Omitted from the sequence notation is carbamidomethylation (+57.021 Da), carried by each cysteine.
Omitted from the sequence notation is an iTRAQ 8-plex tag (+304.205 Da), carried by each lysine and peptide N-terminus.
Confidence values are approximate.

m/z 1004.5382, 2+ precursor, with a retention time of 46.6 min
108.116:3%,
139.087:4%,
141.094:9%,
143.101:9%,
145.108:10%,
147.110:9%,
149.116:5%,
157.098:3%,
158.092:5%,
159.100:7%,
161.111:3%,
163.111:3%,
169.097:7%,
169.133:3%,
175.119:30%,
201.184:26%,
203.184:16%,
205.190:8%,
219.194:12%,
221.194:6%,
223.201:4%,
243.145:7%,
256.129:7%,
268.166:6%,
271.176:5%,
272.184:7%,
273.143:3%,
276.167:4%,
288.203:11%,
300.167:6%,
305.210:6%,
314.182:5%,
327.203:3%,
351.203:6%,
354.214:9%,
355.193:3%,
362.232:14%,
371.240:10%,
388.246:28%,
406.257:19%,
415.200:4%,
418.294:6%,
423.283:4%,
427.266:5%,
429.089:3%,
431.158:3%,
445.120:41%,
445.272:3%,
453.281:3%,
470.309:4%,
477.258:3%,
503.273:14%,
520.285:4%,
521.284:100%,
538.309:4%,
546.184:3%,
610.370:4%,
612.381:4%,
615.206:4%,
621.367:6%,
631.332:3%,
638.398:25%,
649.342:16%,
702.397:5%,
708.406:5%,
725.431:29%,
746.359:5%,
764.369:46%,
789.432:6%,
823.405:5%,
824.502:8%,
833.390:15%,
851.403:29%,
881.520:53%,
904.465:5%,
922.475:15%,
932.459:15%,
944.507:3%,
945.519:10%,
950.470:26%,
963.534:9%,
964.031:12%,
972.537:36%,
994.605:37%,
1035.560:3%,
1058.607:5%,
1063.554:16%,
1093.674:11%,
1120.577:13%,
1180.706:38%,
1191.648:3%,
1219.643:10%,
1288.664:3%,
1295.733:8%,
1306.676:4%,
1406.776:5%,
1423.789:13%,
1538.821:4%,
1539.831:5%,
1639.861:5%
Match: TDQDSVIGVSPAVM[Oxidation]IR
Assignment confidence: 99%
Alternative assignments: nothing close
Modifications: oxidation on M14; Molecular formula: C78[13C]7H146N23[15N]O29S; Calculated mass: 2007.0613 Da; Error: +0.2 ppm; Matched intensity: 66%; Backbone bonds with an ion: 12 of 15; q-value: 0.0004; From protein: MAP kinase-activating death domain protein (Madd, O08873); Protein positions: 1135-1150; Measured neutral mass: 2007.062 Da
Peak assignments: 158.092: y1-17, 175.119: y1, 256.129: internal SPA, 268.166: internal PAV, 271.176: y2-17, 288.203: y2, 305.210: intact tag, 355.193: internal VSPA, 371.240: y3-64, 406.257: b1, 415.200: internal PAVM[Oxidation], 470.309: y4-64, 503.273: b2-18, 521.284: b2, 631.332: b3-18, 638.398: y6-64, 649.342: b3, 702.397: y6, 725.431: y7-64, 746.359: b4-18, 764.369: b4, 789.432: y7, 823.405: a5, 824.502: y8-64, 833.390: b5-18, 851.403: b5, 881.520: y9-64, 922.475: a6, 932.459: b6-18, 945.519: y9, 950.470: b6, 972.537: p-64(2+), 994.605: y10-64, 1035.560: a7, 1058.607: y10, 1063.554: b7, 1093.674: y11-64, 1120.577: b8, 1180.706: y12-64, 1191.648: a9, 1219.643: b9, 1288.664: b10-18, 1295.733: y13-64, 1306.676: b10, 1423.789: y14-64, 1538.821: y15-64, 1539.831: y15-64 13C

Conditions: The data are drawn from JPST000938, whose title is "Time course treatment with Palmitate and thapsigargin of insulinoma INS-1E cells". The biological source of the sample is Rattus rattus. Sample details: material: INS-1E insulinoma cells; strain: INS-1E. The digest was prepared with trypsin. Note that the data were acquired on LTQ Orbitrap Velos with HCD fragmentation.